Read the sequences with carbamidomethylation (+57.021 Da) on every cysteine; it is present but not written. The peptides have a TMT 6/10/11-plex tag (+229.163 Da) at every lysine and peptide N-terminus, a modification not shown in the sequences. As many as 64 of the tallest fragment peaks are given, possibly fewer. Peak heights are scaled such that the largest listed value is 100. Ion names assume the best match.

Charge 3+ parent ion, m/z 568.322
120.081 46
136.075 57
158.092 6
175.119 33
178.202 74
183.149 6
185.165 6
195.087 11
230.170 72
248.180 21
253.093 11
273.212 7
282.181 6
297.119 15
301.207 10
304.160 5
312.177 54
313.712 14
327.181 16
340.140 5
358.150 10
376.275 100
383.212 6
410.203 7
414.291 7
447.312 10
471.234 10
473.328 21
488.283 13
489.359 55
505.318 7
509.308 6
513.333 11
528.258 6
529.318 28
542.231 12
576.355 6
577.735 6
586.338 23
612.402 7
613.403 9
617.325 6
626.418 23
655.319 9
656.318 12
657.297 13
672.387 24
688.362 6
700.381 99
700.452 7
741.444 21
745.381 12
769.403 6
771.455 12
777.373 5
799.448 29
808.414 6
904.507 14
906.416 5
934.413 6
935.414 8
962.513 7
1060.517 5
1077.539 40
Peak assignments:
mz,ion
376.275,y1 +K
489.359,y2 +L
626.418,y3 +H
313.712,y3^2
741.444,y4 +D
904.507,y5 +Y
301.207,b1 +A
414.291,b2 +L
529.318,b3 +D
586.338,b4 +G
700.381,b5 +N
799.448,b6 +V
962.513,b7 +Y
1077.539,b8 +D
1060.517,b8-NH3
273.212,a1
672.387,a5
771.455,a6
253.093,int DH
136.075,imm. Y
230.170,whole tag
Sequence: ALDGNVYDHLK - 99%
Modifications: only the fixed ones; Molecular formula: C71[13C]8H125N17[15N]2O22; Matched intensity: 54%; Precursor neutral mass: 1701.944 Da; Residues the ladder does not order: none

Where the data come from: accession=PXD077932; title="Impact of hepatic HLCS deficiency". The sample comes from Mus musculus. Digestion: trypsin. Instrument: Orbitrap Fusion Lumos, HCD.